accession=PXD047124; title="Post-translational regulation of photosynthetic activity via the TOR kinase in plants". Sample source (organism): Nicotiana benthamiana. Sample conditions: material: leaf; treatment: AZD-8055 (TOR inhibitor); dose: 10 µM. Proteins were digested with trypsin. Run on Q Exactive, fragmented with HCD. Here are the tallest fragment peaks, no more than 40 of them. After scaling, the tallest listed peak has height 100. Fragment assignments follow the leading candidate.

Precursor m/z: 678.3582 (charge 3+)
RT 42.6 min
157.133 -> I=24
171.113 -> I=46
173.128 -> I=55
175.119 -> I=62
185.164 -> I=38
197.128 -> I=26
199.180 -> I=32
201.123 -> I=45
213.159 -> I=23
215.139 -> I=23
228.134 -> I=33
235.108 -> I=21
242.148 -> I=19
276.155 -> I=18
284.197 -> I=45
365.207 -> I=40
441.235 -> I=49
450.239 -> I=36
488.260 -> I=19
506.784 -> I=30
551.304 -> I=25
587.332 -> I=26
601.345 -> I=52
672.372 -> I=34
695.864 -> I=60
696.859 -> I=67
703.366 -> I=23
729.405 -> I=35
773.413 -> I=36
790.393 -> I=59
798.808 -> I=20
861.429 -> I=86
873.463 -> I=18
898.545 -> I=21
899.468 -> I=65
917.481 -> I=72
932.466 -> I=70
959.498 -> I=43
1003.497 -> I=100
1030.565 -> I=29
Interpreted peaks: 173.13 (internal SL-28), 197.13 (internal TI-18), 201.12 (internal SL), 215.14 (internal TI), 242.15 (internal LQ), 276.16 (y2), 365.21 (b6^2+), 450.24 (b8-18^2+), 488.26 (b4), 506.78 (b9-18^2+), 551.30 (b10^2+), 601.35 (b5), 703.37 (y6), 729.41 (b6), 773.41 (y15^2+), 790.39 (y7), 861.43 (y8), 899.47 (b8-18), 917.48 (b8), 932.47 (y9), 1003.50 (y10), 1030.57 (b9)
Best candidate: RFPSLQSTIAAASNEALEK - 99%
Cleavages seen: 10 of 18 | Precursor neutral mass: 2032.053 Da | Order not shown by the fragments: R1-S4, S7-T8, N14-L17, E18-K19